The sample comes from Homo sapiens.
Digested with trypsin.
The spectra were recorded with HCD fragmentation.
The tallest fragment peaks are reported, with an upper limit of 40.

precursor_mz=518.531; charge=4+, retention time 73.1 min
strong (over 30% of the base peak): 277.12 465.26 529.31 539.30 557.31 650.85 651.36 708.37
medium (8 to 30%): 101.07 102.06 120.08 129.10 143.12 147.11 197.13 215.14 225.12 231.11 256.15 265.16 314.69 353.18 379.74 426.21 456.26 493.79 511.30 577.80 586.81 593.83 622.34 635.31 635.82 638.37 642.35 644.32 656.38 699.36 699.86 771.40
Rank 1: ETRGLVDGGEAVEARLRDK
Estimated confidence: secure
Alternative assignments: none
Elemental formula: C85H147N29O31 | Calculated mass: 2070.0818 Da | Share of listed intensity explained: 62% | From protein: Cingulin (CGN, Q9P2M7) | Position in protein: 748-766 | Taxon: Homo sapiens | Neutral mass: 2070.095 Da | Stretches of unproven order: E1-L5, V12-E13, A14-D18
Peak labels: [(147.11, "y1 +K"), (379.74, "y6²⁺"), (493.79, "y8²⁺ +VE"), (529.31, "y9²⁺ +A"), (593.83, "y10²⁺ +E"), (622.34, "y11²⁺ +G"), (650.85, "y12²⁺ +G"), (708.37, "y13²⁺ +D"), (557.31, "b5"), (656.38, "b6 +V"), (771.40, "b7 +D"), (129.10, "y1-H2O"), (699.36, "y13-H2O²⁺"), (699.86, "y13-NH3²⁺"), (426.21, "b4-H2O"), (539.30, "b5-H2O"), (638.37, "b6-H2O"), (102.06, "a1"), (456.26, "int. VEAR"), (651.36, "y12²⁺ M+1")]